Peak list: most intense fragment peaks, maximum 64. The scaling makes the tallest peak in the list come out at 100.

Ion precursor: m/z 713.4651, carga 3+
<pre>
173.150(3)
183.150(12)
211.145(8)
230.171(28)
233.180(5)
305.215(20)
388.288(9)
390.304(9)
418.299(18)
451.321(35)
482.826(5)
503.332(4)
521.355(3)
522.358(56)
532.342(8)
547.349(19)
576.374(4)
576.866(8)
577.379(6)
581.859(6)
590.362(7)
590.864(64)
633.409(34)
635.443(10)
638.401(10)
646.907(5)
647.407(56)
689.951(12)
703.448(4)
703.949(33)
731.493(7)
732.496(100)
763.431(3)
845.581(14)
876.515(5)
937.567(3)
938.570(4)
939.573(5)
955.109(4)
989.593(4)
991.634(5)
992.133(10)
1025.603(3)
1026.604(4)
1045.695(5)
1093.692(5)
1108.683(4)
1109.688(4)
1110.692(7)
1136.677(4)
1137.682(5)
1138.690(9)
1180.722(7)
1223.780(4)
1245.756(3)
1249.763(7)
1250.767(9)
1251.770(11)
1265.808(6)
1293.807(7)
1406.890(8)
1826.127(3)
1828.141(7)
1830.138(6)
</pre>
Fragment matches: 451.321 (y_1 +K[TMTpro]); 522.358 (y_2 +A); 635.443 (y_3 +I); 732.496 (y_4 +P); 845.581 (y_5 +L); 1045.695 (y_7 +SL); 418.299 (b_1 +[TMTpro]-I); 532.342 (b_2 +N); 482.826 (b_3 2+ +K[TMTpro]); 1093.692 (b_4 +E); 547.349 (b_4 2+); 1180.722 (b_5 +S); 590.864 (b_5 2+); 1293.807 (b_6 +L); 647.407 (b_6 2+); 1406.890 (b_7 +L); 703.949 (b_7 2+); 581.859 (b_5-H2O 2+); 638.401 (b_6-H2O 2+); 390.304 (a_1); 1265.808 (a_6); 183.150 (internal-LP-CO); 211.145 (internal-LP); 763.431 (internal-NK[TMTpro]ES); 305.215 (intact tag)
Match: [TMTpro]-INK[TMTpro]ESLLPIAK[TMTpro]
Certainty: 99%
Modifications: a TMTpro tag on the N-terminus, a TMTpro tag on K3 and a TMTpro tag on K11; Elemental formula: C80[13C]21H175N17[15N]6O25; Monoisotopic mass: 2137.3656 Da; Precursor error: +3.7 ppm; Explained intensity: 66%; Bonds covered: 10 of 10; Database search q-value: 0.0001; Source protein: UTP--glucose-1-phosphate uridylyltransferase (Ugp2, Q91ZJ5); Location: 196-206; Protein's organism: Mus musculus; Precursor neutral mass: 2137.373 Da

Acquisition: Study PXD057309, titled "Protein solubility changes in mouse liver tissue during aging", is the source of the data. Sample origin: Mus musculus. Recorded for this sample: run type: fraction series; material: liver; fraction: 15. Protease for the digest: trypsin. The measurements used Orbitrap Exploris 480 as the mass spectrometer and HCD for fragmentation.